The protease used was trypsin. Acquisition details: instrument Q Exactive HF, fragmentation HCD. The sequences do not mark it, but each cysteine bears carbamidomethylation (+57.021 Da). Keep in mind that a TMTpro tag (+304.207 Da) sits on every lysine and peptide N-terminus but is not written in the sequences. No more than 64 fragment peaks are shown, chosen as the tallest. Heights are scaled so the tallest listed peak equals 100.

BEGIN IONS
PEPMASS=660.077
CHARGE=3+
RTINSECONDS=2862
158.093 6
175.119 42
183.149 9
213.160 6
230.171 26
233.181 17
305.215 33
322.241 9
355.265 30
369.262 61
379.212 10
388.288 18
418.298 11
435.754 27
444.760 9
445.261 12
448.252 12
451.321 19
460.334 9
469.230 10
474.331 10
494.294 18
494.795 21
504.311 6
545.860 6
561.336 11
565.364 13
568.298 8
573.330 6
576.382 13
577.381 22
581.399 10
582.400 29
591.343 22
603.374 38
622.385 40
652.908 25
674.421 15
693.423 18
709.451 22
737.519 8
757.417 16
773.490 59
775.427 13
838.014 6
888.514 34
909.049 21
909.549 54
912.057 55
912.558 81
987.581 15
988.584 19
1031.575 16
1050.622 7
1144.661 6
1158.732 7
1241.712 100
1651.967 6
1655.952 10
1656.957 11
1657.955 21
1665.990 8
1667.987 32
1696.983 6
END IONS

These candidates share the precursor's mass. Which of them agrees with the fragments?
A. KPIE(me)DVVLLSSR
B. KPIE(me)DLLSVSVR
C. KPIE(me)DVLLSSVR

C, sequence KPIE(me)DVLLSSVR. Looking at matched b and y ions, we get 14 for A, 12 for B and 17 for C.

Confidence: 0.90
Matched peaks: 1241.712 y11 | 369.262 b1 2+ | 773.490 y7 | 175.119 y1 | 603.374 b5 2+ | 888.514 y8 | 305.215 intact tag | 435.754 y8-H2O 2+ | 652.908 b6 2+ | 709.451 b7 2+ | 1031.575 y9 | 674.421 y6 | 448.252 y4 | 561.336 y5 | 469.230 internal-PIE(me)D | 474.331 b3 2+ | 444.760 y8 2+ | 568.298 internal-PIE(me)DV | 737.519 b1 | 158.093 y1-NH3 | 1144.661 y10 | 545.860 b4 2+